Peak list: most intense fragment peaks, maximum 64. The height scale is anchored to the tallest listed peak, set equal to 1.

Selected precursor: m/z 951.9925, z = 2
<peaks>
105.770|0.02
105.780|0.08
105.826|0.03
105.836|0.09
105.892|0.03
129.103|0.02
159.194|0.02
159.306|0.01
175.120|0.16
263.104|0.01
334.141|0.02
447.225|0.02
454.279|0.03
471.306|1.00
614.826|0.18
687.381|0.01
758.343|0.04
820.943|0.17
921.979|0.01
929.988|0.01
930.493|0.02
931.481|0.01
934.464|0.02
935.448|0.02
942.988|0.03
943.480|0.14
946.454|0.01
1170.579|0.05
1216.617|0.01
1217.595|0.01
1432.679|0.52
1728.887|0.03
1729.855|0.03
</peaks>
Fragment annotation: 175.12 y1 +R; 471.31 y4 +PAK; 687.38 y6 +TD; 614.83 y11 2+; 820.94 y15 2+; 263.10 b2 +FD; 334.14 b3 +A; 447.23 b4 +L; 1432.68 b13; 454.28 y4-NH3; 942.99 prec-H2O 2+; 943.48 prec-NH3 2+
Peptide candidates:
1) FDALIDAANRETDPAKR - 0.90
Chemical formula: C81H131N25O28 | Monoisotopic mass: 1901.9595 Da | Precursor mass error: +5.7 ppm | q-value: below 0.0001 | Taxon: Nitratidesulfovibrio vulgaris | Measured neutral mass: 1901.970 Da

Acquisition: The study covers Nitratidesulfovibrio vulgaris str. Hildenborough and Methanococcus maripaludis S2. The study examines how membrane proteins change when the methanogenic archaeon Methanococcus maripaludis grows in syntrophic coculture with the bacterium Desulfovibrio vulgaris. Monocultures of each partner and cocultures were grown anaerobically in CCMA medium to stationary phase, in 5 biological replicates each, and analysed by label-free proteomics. Sample conditions: material: whole cells; medium: CCMA medium, anaerobic, 37 °C; time: stationary phase. Peptides were produced with trypsin as the protease. Instrument and fragmentation method: Orbitrap Exploris 480, HCD.